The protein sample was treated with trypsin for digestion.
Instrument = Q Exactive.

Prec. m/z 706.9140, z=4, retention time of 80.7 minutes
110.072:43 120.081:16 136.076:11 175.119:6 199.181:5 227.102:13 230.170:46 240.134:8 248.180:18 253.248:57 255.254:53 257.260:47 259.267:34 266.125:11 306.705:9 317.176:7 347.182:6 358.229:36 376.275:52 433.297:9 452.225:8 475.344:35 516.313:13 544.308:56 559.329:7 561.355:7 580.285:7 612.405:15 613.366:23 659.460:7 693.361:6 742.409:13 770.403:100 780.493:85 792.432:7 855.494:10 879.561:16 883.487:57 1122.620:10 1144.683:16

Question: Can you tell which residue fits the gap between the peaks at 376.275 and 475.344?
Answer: The interval measures 99.069 and matches valine (V), residue mass 99.068.

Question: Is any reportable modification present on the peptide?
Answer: Yes (a TMT 6/10/11-plex tag on the N-terminus and a TMT 6/10/11-plex tag on K21).

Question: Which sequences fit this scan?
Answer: [TMT6plex]-QWPELIGSLLSNIHQVPAHVK[TMT6plex] (prob. 0.99)

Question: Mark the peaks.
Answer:
- H immonium, 110.072
- internal-PE, 227.102
- whole tag, 230.170
- internal-HQ, 266.125
- y3^2, 306.705
- b1, 358.229
- y1, 376.275
- internal-SNIH, 452.225
- y2, 475.344
- a2, 516.313
- b2, 544.308
- y3, 612.405
- a3, 613.366
- a4, 742.409
- b4, 770.403
- y5, 780.493
- a5, 855.494
- y6, 879.561
- b5, 883.487
- b8-H2O, 1122.620
- y8, 1144.683

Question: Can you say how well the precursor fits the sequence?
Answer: A theoretical m/z of 706.9114 puts the error at +3.7 ppm.